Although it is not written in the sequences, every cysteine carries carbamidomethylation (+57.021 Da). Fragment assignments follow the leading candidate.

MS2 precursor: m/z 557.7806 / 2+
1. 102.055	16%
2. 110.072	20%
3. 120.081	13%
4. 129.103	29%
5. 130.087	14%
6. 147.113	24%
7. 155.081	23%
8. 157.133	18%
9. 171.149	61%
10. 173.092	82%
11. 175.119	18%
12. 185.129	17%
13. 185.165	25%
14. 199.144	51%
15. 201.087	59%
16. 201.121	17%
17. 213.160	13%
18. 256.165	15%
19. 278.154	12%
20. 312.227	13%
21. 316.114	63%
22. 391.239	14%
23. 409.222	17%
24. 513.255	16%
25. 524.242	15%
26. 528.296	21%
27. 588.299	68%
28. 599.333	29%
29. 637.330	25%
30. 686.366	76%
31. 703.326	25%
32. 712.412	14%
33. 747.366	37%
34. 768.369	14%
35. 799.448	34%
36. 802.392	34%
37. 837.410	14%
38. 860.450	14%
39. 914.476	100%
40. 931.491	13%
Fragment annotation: {"147.11": "y1 +K", "278.15": "y2 +M", "391.24": "y3 +L", "528.30": "y4 +H", "599.33": "y5 +A", "686.37": "y6 +S", "799.45": "y7 +L", "914.48": "y8 +D", "201.09": "b2 +AE", "316.11": "b3 +D", "837.41": "b8", "129.10": "y1-H2O", "130.09": "y1-NH3", "513.26": "y9-H2O²⁺", "173.09": "a2", "409.22": "int(LSAH)", "102.06": "imm E", "110.07": "imm H"}
Putative IDs:
* AEDLSAHLMK - very strong, 99%
Modifications: none
Elemental formula: C47H79N13O16S
Explained intensity: 54%
Observed mass: 1113.547 Da

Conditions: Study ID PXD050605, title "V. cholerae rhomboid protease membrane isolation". Taxonomy: Vibrio cholerae O1 biovar El Tor str. N16961. Sample details: strain: N16961; material: membrane fraction; fraction: gel band 10. Protein digestion was performed with trypsin. The measurements were made on Orbitrap Fusion Lumos.